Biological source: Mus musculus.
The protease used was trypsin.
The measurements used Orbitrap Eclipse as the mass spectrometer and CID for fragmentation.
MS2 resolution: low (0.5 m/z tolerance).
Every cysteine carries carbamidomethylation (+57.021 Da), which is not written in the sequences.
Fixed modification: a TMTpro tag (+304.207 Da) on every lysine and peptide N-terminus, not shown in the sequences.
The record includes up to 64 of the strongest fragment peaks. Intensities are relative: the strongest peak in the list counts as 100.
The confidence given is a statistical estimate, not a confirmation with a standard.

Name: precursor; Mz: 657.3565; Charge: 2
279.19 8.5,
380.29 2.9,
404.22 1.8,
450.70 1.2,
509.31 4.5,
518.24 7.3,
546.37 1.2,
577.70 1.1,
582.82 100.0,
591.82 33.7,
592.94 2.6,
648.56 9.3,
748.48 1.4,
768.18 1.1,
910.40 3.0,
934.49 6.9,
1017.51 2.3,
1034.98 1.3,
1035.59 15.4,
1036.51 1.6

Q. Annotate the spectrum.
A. 279.19 y_2; 380.29 y_3; 518.24 a_3; 546.37 b_3; 648.56 precursor-H2O^2; 748.48 b_5; 910.40 y_8; 934.49 b_6; 1017.51 b_7-H2O; 1035.59 b_7; 1036.51 b_7 M+1

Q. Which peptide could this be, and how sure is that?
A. VAASDWTFL
Est. probability: 99%

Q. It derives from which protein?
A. Ornithine transcarbamylase, mitochondrial (Otc, P11725), residues 293 to 301.